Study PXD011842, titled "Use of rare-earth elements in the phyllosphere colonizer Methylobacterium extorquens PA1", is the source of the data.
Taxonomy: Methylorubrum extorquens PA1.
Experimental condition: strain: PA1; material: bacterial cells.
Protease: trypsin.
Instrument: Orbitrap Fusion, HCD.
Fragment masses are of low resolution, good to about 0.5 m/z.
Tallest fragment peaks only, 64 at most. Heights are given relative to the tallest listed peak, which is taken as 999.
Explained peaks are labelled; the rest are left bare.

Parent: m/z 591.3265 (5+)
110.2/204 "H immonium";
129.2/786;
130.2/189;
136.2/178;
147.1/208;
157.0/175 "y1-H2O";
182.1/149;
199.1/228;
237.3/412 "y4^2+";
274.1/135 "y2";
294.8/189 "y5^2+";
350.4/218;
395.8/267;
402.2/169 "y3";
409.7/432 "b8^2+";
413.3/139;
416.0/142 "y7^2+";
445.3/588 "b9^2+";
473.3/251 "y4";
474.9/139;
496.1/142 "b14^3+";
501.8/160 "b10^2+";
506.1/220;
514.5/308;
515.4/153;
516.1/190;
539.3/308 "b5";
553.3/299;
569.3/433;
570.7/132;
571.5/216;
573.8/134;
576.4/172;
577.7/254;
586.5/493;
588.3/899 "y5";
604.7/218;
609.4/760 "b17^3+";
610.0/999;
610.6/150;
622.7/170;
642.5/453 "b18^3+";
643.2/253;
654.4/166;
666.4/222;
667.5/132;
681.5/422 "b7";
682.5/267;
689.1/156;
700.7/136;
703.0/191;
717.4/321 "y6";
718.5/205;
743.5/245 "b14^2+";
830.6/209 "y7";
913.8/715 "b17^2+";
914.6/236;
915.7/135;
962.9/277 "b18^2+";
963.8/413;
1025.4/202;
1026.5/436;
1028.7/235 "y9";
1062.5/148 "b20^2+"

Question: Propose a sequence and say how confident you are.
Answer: IRPGDAAHAILDRVPQDVPTLEDAKVR [0.99]

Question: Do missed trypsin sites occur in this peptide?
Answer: 2 skipped, after R13 and K25.

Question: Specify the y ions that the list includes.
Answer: y2, y3, y4, y5, y6, y7 and y9.

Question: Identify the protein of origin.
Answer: Uncharacterized protein (TK0001_5928, A0A2N9AYT4), residues 70 to 96 (shared; other genes: 1).

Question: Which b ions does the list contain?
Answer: b5, b7, b8, b9, b10, b14, b17, b18 and b20.